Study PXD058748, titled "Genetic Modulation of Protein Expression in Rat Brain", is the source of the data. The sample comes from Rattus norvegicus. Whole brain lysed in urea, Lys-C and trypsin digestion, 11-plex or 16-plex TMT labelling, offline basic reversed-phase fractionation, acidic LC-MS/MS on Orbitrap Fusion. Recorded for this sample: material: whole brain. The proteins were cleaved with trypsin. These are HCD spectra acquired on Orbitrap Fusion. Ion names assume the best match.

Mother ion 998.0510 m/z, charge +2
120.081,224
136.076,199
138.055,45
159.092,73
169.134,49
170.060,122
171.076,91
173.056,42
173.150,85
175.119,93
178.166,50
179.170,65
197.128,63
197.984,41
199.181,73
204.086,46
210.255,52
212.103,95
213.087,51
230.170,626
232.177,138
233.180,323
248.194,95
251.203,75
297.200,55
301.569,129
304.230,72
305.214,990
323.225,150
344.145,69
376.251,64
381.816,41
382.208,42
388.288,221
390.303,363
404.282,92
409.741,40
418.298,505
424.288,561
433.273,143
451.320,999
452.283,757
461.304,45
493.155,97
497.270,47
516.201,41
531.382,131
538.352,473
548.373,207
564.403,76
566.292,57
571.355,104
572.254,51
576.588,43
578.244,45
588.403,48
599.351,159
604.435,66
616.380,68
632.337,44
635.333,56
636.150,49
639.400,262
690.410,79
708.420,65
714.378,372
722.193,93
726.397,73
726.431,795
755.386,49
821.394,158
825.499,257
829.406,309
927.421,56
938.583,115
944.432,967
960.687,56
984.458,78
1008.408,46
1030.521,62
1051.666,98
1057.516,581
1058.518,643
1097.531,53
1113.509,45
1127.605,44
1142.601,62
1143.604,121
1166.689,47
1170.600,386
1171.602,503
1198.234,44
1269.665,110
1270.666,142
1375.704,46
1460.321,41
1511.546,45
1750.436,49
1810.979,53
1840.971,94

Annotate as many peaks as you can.
y1 +K(tmtpro) (451.320) | y2 +S (538.352) | y3 +T (639.400) | y4 +S (726.431) | y5 +V (825.499) | y6 +L (938.583) | y7 +L (1051.666) | y8 +D (1166.689) | b1 +(tmtpro)-F (452.283) | b2 +F (599.351) | b3 +D (714.378) | b4 +D (829.406) | b5 +D (944.432) | b6 +L (1057.516) | b7 +L (1170.600) | b8 +V (1269.665) | y4-H2O (708.420) | a1 (424.288) | a2 (571.355) | a7 (1142.601) | int DDL (344.145) | int FDDD (493.155) | imm. F (120.081) | whole tag (305.214) | b6 iso1 (1058.518) | b7 iso1 (1171.602) | b8 iso1 (1270.666)

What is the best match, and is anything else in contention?
(tmtpro)-FFDDDLLVSTSK(tmtpro)
Estimated confidence: confident, 99%
Could also be: nothing close